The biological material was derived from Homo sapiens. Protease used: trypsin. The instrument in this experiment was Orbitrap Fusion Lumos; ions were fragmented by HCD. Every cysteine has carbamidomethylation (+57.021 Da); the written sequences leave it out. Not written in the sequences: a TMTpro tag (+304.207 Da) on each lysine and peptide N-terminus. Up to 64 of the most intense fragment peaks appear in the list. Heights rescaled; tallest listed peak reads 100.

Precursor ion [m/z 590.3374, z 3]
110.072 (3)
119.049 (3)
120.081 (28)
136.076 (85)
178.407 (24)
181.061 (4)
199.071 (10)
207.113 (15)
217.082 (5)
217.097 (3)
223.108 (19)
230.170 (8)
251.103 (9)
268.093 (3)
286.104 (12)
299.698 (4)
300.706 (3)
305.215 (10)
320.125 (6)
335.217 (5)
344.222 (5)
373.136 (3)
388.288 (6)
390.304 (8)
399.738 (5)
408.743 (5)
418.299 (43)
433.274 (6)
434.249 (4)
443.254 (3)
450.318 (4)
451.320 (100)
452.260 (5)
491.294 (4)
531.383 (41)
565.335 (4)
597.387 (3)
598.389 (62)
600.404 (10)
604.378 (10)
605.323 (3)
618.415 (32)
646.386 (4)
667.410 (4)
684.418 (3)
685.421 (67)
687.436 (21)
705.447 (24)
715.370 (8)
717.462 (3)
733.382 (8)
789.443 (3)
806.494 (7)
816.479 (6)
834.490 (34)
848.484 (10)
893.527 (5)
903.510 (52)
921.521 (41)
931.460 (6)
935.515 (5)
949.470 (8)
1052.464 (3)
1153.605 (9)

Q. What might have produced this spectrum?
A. IISSESYSFK
How sure: 0.99

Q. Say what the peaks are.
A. 451.320: y1, 598.389: y2, 299.698: y2(2+), 685.421: y3, 848.484: y4, 935.515: y5, 418.299: b1, 531.383: b2, 618.415: b3, 705.447: b4, 834.490: b5, 921.521: b6, 667.410: y3-H2O, 600.404: b3-H2O, 687.436: b4-H2O, 816.479: b5-H2O, 903.510: b6-H2O, 1153.605: b8-H2O, 390.304: a1, 806.494: a5, 893.527: a6, 199.071: SE-H2O internal, 217.082: SE internal, 223.108: SY-CO internal, 251.103: SY internal, 120.081: Imm-F, 136.076: Imm-Y, 305.215: tag ion

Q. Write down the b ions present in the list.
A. b1, b2, b3, b4, b5 and b6.

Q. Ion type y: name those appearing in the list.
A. y1, y2, y3, y4 and y5.

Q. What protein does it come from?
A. DNA-dependent protein kinase catalytic subunit (PRKDC, P78527), residues 3534 to 3543.

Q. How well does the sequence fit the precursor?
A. The m/z should be 590.3374 in theory, so the error is 0.0 ppm.